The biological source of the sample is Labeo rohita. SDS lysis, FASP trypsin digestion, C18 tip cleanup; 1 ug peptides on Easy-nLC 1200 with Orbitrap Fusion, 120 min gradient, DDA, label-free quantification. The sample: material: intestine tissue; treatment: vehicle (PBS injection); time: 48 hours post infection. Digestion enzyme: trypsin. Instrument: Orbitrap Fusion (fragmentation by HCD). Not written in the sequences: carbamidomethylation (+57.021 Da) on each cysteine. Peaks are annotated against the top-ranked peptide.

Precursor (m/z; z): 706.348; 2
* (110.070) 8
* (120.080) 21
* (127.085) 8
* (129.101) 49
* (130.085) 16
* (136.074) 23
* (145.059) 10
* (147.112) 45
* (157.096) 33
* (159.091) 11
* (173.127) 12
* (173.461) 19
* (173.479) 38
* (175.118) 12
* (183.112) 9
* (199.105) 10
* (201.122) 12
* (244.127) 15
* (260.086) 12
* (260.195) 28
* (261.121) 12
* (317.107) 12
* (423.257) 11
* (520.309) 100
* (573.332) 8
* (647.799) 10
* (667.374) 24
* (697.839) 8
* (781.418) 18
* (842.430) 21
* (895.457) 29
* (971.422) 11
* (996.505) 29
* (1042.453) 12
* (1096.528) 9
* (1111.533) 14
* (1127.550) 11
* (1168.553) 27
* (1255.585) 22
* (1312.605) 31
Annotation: 120.080 immonium F; 129.101 a(2); 130.085 y(1)-NH3; 136.074 immonium Y; 145.059 internal-GS; 147.112 y(1); 157.096 b(2); 244.127 b(3); 260.086 internal-SGD; 260.195 y(2); 261.121 internal-PY; 317.107 internal-GSGD; 423.257 y(3); 520.309 y(4); 647.799 y(12)-H2O 2+; 667.374 y(5); 781.418 y(6); 895.457 y(7); 971.422 b(10)-H2O; 996.505 y(8); 1111.533 y(9); 1168.553 y(10); 1255.585 y(11); 1312.605 y(12)
Likeliest peptide: VGSGDTNNFPYLK (confidence 99%)
Modifications: none
Molecular formula: C63H94N16O21
Backbone bonds with an ion: 12 of 12
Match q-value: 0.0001
Taxon: Labeo rohita
Measured neutral mass: 1410.681 Da